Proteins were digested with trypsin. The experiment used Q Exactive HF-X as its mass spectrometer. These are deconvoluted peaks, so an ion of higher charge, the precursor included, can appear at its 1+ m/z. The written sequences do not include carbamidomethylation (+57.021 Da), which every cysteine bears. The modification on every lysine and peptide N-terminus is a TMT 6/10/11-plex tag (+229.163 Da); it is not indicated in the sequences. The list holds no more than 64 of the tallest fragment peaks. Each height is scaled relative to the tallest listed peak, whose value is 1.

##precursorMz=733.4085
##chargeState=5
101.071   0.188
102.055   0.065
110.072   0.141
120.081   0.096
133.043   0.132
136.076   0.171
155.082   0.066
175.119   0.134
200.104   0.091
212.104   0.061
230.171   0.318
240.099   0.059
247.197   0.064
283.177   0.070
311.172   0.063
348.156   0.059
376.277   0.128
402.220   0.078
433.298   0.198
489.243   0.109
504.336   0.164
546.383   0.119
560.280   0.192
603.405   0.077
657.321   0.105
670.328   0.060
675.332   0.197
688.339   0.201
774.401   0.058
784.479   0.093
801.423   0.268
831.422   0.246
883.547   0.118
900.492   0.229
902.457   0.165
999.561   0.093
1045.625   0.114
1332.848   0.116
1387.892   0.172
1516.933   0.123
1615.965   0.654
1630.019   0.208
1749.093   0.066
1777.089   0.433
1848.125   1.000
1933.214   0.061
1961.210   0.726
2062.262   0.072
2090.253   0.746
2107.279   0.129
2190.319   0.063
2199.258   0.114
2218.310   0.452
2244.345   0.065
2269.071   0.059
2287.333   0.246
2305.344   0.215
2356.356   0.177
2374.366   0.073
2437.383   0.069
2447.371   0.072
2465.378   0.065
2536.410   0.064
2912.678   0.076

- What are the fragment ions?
  y1	175.119
y4	489.243
y5	560.280
y6	688.339
y7	801.423
y8	900.492
y9	999.561
b7	1387.892
b8	1516.933
b9	1630.019
b10	1777.089
b11	1848.125
b12	1961.210
b13	2090.253
b13++	1045.625
b14	2218.310
b15	2305.344
b16	2465.378
b17	2536.410
y6-H2O	670.328
b15-H2O	2287.333
b16-H2O	2447.371
a10	1749.093
a12	1933.214
a13	2062.262
a14	2190.319
a16	2437.383
AQ internal	200.104
immonium Q	101.071
immonium E	102.055
immonium F	120.081
immonium C(cam)	133.043
tag ion	230.171

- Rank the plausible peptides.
  ATKVGKDELFALEQSCAQVVLQAANER
Confidence: near certain

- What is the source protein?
  Fascin (FSCN1, Q16658), residues 245 to 271.

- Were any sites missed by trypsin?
  2, located after K3 and K6.